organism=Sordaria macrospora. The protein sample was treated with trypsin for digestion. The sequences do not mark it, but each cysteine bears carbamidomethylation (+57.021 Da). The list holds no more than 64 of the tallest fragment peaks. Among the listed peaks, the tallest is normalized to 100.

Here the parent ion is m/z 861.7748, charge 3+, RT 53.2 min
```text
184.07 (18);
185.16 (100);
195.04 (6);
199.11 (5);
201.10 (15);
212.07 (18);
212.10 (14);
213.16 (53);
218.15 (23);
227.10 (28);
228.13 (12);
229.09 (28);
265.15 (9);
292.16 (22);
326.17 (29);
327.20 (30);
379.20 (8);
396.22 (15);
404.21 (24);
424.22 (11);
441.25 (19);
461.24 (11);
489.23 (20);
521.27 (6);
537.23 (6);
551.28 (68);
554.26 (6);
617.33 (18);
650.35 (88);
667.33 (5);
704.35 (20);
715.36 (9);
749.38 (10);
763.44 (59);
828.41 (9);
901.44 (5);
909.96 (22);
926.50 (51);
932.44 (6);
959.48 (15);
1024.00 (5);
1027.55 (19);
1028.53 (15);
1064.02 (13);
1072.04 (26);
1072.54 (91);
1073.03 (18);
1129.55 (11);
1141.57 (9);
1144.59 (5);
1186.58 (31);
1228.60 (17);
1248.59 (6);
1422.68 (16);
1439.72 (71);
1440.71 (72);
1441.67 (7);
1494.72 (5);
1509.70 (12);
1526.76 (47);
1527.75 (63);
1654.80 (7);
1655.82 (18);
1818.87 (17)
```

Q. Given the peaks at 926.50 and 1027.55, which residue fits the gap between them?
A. gap=101.05; residue=threonine (T); residue mass=101.05

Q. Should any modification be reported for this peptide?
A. The answer is no.

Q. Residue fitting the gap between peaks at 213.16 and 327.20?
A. Between the peaks lies a gap of 114.04, matching asparagine (N), for which the residue mass is 114.04.

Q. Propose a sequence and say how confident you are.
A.
1) VINNPEVYKSPNSNTYIVFGEAK | 0.99

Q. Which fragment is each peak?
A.
a2 185.16
int PE-CO 199.11
int NN-CO 201.10
int NP 212.10
b2 213.16
y2 218.15
int PE 227.10
int IN 228.13
int NN 229.09
int YK 292.16
int PEV 326.17
b3 327.20
int YKS 379.20
y4 404.21
b4-NH3 424.22
b4 441.25
int PEVY 489.23
b5-NH3 521.27
y5 551.28
int PEVYK 617.33
y6 650.35
b6 667.33
b7-NH3 749.38
y7 763.44
y8 926.50
y9 1027.55
y19++ 1072.04
y10 1141.57
b10 1144.59
y11 1228.60
y13-NH3 1422.68
y13 1439.72
y13 isotope 1440.71
y14-NH3 1509.70
y14 1526.76
y14 isotope 1527.75

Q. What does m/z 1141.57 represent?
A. Assignment for m/z 1141.57: y10, i.e. the last 10 residues (NTYIVFGEAK), charge 1+.

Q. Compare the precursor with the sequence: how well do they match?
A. The calculated m/z equals 861.7745; accordingly, the error equals +0.3 ppm.

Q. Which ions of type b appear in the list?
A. b2, b3, b4, b6 and b10.